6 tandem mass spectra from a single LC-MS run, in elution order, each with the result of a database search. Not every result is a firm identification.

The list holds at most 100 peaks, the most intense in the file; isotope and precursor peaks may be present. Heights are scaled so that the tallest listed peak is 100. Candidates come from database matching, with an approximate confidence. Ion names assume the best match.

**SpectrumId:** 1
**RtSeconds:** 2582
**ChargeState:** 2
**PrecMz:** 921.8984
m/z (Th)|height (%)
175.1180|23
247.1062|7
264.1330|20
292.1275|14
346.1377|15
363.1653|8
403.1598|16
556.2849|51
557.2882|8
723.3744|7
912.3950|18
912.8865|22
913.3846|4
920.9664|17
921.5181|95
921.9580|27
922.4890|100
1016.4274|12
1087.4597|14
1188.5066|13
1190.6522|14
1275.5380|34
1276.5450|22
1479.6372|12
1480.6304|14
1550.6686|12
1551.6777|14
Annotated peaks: 175.1180 -> y_1, 264.1330 -> a_2, 292.1275 -> b_2, 346.1377 -> b_3-NH3, 363.1653 -> b_3, 403.1598 -> b_4-NH3, 556.2849 -> y_4, 557.2882 -> y_4 M+1, 912.3950 -> precursor-H2O(2+), 1016.4274 -> y_8, 1087.4597 -> y_9, 1188.5066 -> y_10, 1275.5380 -> y_11, 1276.5450 -> y_11 M+1, 1479.6372 -> y_13, 1480.6304 -> y_13 M+1, 1550.6686 -> y_14, 1551.6777 -> y_14 M+1
Assignment: QYAGFSTAEESN[Deamidated]AFYR with an M+1 precursor [90%]
Modified residues: deamidation on N12 | Intensity explained: 52% | Precursor neutral mass: 1841.782 Da (M+1 peak)

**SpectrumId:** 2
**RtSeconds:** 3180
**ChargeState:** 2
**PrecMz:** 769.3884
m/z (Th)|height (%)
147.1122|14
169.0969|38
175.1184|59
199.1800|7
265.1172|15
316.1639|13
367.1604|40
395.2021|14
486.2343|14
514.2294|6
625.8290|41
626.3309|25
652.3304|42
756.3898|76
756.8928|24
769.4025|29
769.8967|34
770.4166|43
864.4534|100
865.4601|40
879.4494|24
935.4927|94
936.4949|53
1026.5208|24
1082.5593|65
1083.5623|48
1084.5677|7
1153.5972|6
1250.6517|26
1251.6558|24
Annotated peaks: 169.0969 -> int PA, 175.1184 -> y_1, 316.1639 -> int PAF, 367.1604 -> b_4-H2O, 395.2021 -> y_3, 625.8290 -> y_12(2+), 626.3309 -> y_12(2+) M+1, 864.4534 -> y_8, 865.4601 -> y_8 M+1, 935.4927 -> y_9, 936.4949 -> y_9 M+1, 1082.5593 -> y_10, 1083.5623 -> y_10 M+1, 1084.5677 -> y_10 M+2, 1153.5972 -> y_11, 1250.6517 -> y_12, 1251.6558 -> y_12 M+1
Assignment: AN[Deamidated]TPAFAGGELIGYR [85%]; or ANTPAFAGGELIGYR with an M+1 precursor [5%]
Deamidation and a 13C precursor both add about 1 Da.
Modified residues: deamidation on N2 | Precursor error: +3.2 ppm | Intensity explained: 66% | Precursor neutral mass: 1536.762 Da

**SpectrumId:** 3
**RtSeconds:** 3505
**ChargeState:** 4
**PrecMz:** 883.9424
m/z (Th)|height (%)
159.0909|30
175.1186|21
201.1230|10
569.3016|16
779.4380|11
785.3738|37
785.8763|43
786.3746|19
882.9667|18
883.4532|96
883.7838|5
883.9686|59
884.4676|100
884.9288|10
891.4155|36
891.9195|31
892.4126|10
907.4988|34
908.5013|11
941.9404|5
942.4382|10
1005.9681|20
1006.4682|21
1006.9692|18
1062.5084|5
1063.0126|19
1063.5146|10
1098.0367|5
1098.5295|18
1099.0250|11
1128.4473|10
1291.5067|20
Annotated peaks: 159.0909 -> immonium W, 175.1186 -> y_1, 569.3016 -> b_5, 779.4380 -> b_7, 785.3738 -> y_13(2+), 785.8763 -> y_13(2+) M+1, 786.3746 -> y_13(2+) M+2, 891.4155 -> y_15(2+), 891.9195 -> y_15(2+) M+1, 907.4988 -> b_8, 908.5013 -> b_8 M+1, 941.9404 -> y_16(2+), 942.4382 -> y_16(2+) M+1, 1005.9681 -> y_17(2+), 1006.4682 -> y_17(2+) M+1, 1006.9692 -> y_17(2+) M+2, 1062.5084 -> y_18(2+), 1063.0126 -> y_18(2+) M+1, 1063.5146 -> y_18(2+) M+2, 1098.0367 -> y_19(2+), 1098.5295 -> y_19(2+) M+1, 1099.0250 -> y_19(2+) M+2
Assignment: VDRPTPLQWNQAIQTPDFRTESGFTQM[Oxidation]PPR with an M+3 precursor [80%]
Precursor neutral mass: 3531.740 Da (M+3 peak)

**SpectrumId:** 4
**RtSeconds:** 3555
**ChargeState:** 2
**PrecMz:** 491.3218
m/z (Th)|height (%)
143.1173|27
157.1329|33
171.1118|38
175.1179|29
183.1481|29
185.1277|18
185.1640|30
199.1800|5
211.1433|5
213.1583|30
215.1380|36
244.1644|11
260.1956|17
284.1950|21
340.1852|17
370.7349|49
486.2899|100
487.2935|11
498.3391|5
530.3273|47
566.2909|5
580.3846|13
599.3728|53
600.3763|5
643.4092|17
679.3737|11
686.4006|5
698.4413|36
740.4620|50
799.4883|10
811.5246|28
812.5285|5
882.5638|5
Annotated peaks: 143.1173 -> a_2, 157.1329 -> int AL-CO, 171.1118 -> b_2, 183.1481 -> int LP-CO, 185.1277 -> int AL, 185.1640 -> int LV-CO, 211.1433 -> int LP, 213.1583 -> int LV, 260.1956 -> y_2, 284.1950 -> b_3, 340.1852 -> int LPE, 486.2899 -> y_4, 487.2935 -> y_4 M+1, 599.3728 -> y_5, 600.3763 -> y_5 M+1, 698.4413 -> y_6, 811.5246 -> y_7, 812.5285 -> y_7 M+1, 882.5638 -> y_8
Assignment: VALVLPELK [50%]; or VALVIPELK [50%]
These differ only by I and L, which have the same mass.
Precursor neutral mass: 980.629 Da

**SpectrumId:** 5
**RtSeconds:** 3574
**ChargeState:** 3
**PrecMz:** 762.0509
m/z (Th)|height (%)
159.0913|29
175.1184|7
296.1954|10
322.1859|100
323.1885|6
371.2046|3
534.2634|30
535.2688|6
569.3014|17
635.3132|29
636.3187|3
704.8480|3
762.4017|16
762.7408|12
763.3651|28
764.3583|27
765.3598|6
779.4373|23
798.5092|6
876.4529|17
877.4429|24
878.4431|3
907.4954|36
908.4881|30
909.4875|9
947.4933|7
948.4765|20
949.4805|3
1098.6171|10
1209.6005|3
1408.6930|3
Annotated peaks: 159.0913 -> immonium W, 175.1184 -> y_1, 322.1859 -> y_2, 323.1885 -> y_2 M+1, 371.2046 -> b_3, 534.2634 -> y_4, 535.2688 -> y_4 M+1, 569.3014 -> b_5, 635.3132 -> y_5, 636.3187 -> y_5 M+1, 764.3583 -> y_6, 765.3598 -> y_6 M+1, 779.4373 -> b_7, 877.4429 -> y_7, 878.4431 -> y_7 M+1, 907.4954 -> b_8, 948.4765 -> y_8, 949.4805 -> y_8 M+1
Assignment: VDRPTPLQWNQ[Deamidated]AIQ[Deamidated]TPDFR [45%]; or VDRPTPLQWN[Deamidated]QAIQ[Deamidated]TPDFR [45%]
These differ only in where the modification sits.
Precursor neutral mass: 2283.131 Da

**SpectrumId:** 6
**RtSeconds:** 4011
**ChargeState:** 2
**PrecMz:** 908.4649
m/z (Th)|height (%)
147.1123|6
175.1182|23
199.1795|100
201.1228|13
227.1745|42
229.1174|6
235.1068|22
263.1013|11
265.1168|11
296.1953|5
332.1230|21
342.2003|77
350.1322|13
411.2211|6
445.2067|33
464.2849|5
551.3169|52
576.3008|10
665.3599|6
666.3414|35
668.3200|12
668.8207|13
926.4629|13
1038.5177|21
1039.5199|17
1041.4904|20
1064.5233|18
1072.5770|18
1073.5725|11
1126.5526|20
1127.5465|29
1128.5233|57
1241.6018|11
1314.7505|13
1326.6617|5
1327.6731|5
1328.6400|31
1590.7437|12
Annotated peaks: 147.1123 -> y_1, 199.1795 -> a_2, 201.1228 -> int SL, 227.1745 -> b_2, 229.1174 -> int ID, 235.1068 -> int FS, 263.1013 -> int DF, 332.1230 -> int DFS-H2O, 342.2003 -> b_3, 350.1322 -> int DFS, 464.2849 -> y_4, 551.3169 -> y_5, 576.3008 -> b_5, 666.3414 -> y_6, 926.4629 -> y_8, 1127.5465 -> y_10
Assignment: LIDFSLSNM[Oxidation]IN[Deamidated]SGFLK [90%]
Modified residues: oxidation on M9 and deamidation on N11 | Precursor error: +1.5 ppm | Intensity explained: 55% | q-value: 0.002 | Precursor neutral mass: 1814.915 Da

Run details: Ancient dental calculus from individuals of the western Eurasian steppe, from the Eneolithic to the Late Bronze Age, was analysed by shotgun palaeoproteomics. The aim was to detect dietary milk proteins and their animal source, and to test whether dairying began at the start of the Early Bronze Age. Each run is one individual's calculus extract. Sample conditions: organism: Homo sapiens; material: dental calculus (ancient). Proteolysis: trypsin. Instrument = Q Exactive HF.